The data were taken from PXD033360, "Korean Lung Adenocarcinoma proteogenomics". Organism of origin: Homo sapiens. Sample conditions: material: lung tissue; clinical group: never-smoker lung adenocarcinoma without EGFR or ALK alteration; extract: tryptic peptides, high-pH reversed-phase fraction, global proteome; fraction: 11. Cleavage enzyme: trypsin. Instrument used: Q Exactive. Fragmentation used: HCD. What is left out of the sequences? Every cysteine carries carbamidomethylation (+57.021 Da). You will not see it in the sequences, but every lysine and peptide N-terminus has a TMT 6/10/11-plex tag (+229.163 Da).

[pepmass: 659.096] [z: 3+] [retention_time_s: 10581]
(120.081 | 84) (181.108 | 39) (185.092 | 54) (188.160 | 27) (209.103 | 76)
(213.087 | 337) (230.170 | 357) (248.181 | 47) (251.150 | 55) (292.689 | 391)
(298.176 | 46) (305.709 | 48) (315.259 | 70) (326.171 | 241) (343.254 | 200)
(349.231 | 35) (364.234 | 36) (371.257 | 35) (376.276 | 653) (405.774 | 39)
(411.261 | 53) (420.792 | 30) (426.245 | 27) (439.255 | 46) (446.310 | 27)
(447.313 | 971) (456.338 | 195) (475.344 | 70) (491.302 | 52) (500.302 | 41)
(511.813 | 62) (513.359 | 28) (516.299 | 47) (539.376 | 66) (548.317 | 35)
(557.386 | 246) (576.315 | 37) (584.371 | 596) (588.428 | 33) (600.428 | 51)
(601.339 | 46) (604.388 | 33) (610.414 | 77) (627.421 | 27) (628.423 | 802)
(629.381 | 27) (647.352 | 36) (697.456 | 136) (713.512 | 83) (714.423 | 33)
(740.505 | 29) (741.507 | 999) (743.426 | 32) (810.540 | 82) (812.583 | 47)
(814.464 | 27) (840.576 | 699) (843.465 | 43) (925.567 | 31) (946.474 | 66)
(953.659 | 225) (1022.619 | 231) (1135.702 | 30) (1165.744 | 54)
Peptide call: LLTALVLPDLLHAK - 99%
Modified residues: only the fixed ones | Formula: C88[13C]8H165N19[15N]2O22 | Explained intensity: 88% | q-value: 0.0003 | Protein match: Diacylglycerol kinase theta (DGKQ, P52824) | Residues: 568-581 | Taxon: Homo sapiens | Neutral mass: 1974.266 Da | Order not fixed by the main ion series: none
Fragment assignments:
741.507	b5
447.313	y2
628.423	b4
840.576	b6
376.276	y1
584.371	y3
292.689	y3^2+
230.170	whole tag
213.087	internal-PD
557.386	b3
326.171	internal-LPD
1022.619	y7
953.659	b7
343.254	b1
456.338	b2
697.456	y4
713.512	a5
810.540	y5
610.414	b4-H2O
209.103	internal-HA
315.259	a1
539.376	b3-H2O
511.813	y7^2+
251.150	internal-LH
1165.744	b9
185.092	internal-PD-CO
600.428	a4
812.583	a6
439.255	internal-LPDL
405.774	y5^2+
181.108	internal-HA-CO
576.315	internal-PDLLH
364.234	internal-LLH
647.352	internal-PDLLHA
349.231	y4^2+
925.567	y6
1135.702	y8